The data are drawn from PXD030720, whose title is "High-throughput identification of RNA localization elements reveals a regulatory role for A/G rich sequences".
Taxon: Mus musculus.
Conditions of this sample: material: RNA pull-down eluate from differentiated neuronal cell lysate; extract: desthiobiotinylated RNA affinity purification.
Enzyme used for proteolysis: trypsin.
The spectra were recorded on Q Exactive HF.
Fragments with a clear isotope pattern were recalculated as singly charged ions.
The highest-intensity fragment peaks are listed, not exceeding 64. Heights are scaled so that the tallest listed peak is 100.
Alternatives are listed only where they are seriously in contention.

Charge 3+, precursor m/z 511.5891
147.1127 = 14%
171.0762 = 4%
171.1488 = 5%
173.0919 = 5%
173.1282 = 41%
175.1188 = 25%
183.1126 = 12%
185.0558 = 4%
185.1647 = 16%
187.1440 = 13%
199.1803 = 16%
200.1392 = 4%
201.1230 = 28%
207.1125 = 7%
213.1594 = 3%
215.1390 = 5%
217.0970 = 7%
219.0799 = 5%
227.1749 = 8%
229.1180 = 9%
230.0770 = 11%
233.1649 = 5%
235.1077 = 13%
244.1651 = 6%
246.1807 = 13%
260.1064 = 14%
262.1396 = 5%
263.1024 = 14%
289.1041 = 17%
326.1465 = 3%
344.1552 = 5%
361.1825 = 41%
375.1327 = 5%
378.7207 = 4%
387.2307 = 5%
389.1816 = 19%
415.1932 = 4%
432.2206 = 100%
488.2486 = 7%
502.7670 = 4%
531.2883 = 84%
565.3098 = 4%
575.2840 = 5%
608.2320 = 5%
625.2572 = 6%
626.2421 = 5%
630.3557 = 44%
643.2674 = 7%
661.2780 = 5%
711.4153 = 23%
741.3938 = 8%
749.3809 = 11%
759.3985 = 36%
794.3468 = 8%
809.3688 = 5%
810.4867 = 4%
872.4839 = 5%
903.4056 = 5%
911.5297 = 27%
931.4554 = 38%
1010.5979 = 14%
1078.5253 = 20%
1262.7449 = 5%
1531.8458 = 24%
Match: DNSTATALEVVAGER
Certainty: very strong, 99%
PTMs: none | Molecular formula: C62H105N19O26 | Monoisotopic mass: 1531.7478 Da | Share of listed intensity explained: 46% | Backbone bonds with an ion: 8 of 14 | Protein: Structural maintenance of chromosomes protein 2 (Smc2, Q8CG48) | Protein's organism: Mus musculus | Residues the ladder does not order: D1-N2, S3-A7, G13-E14
Fragment ions: 173.0919 = int. TA; 175.1188 = y(1); 201.1230 = int. EV-CO; 229.1180 = int. EV; 230.0770 = b(2); 344.1552 = y(3)-NH3; 361.1825 = y(3); 415.1932 = y(4)-NH3; 432.2206 = y(4); 531.2883 = y(5); 630.3557 = y(6); 643.2674 = b(7)-H2O; 661.2780 = b(7); 741.3938 = y(7)-H2O; 759.3985 = y(7); 872.4839 = y(8); 903.4056 = b(9)